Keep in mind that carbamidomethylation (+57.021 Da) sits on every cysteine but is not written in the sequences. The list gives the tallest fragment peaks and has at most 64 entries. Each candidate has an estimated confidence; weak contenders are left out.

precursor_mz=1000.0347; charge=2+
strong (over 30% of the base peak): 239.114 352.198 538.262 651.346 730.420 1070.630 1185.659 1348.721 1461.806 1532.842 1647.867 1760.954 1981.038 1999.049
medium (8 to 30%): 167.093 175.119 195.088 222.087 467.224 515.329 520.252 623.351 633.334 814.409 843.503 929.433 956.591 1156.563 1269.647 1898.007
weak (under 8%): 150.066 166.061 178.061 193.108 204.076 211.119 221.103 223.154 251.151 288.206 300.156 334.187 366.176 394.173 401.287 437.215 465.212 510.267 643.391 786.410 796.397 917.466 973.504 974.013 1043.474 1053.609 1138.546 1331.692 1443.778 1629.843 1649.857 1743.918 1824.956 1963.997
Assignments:
- 175.119: y1+
- 288.206: y2+
- 401.287: y3+
- 515.329: y4+
- 643.391: y5+
- 730.420: y6+
- 843.503: y7+
- 956.591: y8+
- 1070.630: y9+
- 1185.659: y10+
- 1348.721: y11+
- 1461.806: y12+
- 1532.842: y13+
- 1647.867: y14+
- 1760.954: y15+
- 1898.007: y16+
- 239.114: b2+
- 352.198: b3+
- 467.224: b4+
- 538.262: b5+
- 651.346: b6+
- 814.409: b7+
- 929.433: b8+
- 1043.474: b9+
- 1156.563: b10+
- 1269.647: b11+
- 1824.956: b16+
- 1053.609: y9-NH3+
- 1331.692: y11-NH3+
- 1743.918: y15-NH3+
- 221.103: b2-H2O+
- 334.187: b3-H2O+
- 520.252: b5-H2O+
- 633.334: b6-H2O+
- 796.397: b7-H2O+
- 1138.546: b10-H2O+
- 211.119: a2+
- 510.267: a5+
- 623.351: a6+
- 786.410: a7+
- 1999.049: precursor+
- 223.154: internal HL-CO
- 251.151: internal HL
- 300.156: internal LDA
- 366.176: internal HLD
- 437.215: internal HLDA
Leading candidate: THLDALYDNLLSQNLLR
Reliability: confident
Runners-up: nothing close
Mods: none
Formula: C88H143N25O28
Theoretical neutral mass: 1998.0534 Da
Bond coverage: 16 of 16
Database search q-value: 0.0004
Protein's organism: Nematostella vectensis
Order not fixed by the main ion series: none

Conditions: Organism(s): Nematostella vectensis. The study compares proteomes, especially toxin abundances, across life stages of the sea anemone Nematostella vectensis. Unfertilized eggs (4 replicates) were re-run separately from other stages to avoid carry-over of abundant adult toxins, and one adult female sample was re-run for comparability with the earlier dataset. Peptides were produced with trypsin as the protease. MS instrument: Q Exactive. Fragment m/z values are singly charged equivalents where a charge could be assigned, and as recorded otherwise.